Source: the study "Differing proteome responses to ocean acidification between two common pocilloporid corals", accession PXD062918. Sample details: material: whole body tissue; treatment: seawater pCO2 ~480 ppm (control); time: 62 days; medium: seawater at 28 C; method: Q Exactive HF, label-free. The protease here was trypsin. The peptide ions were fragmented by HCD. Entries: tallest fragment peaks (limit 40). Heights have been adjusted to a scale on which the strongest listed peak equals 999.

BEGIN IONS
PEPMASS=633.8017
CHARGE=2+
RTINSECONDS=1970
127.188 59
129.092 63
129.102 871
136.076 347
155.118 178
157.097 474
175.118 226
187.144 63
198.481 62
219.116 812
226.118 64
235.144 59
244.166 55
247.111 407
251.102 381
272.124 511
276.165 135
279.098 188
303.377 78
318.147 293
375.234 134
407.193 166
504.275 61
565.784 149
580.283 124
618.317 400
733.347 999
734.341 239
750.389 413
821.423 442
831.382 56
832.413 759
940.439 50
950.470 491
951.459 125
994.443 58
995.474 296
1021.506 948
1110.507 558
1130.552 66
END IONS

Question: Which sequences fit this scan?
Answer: GVDYVDNEVTR
Confidence: confident

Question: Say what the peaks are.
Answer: 129.102 a(2), 136.076 Imm-Y, 157.097 b(2), 175.118 y(1), 251.102 DY-CO internal, 272.124 b(3), 276.165 y(2), 279.098 DY internal, 375.234 y(3), 504.275 y(4), 618.317 y(5), 733.347 y(6), 832.413 y(7), 995.474 y(8), 1110.507 y(9)

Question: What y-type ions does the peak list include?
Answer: y1, y2, y3, y4, y5, y6, y7, y8 and y9.

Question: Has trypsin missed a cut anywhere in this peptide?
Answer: None present.

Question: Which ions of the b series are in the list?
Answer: b2 and b3.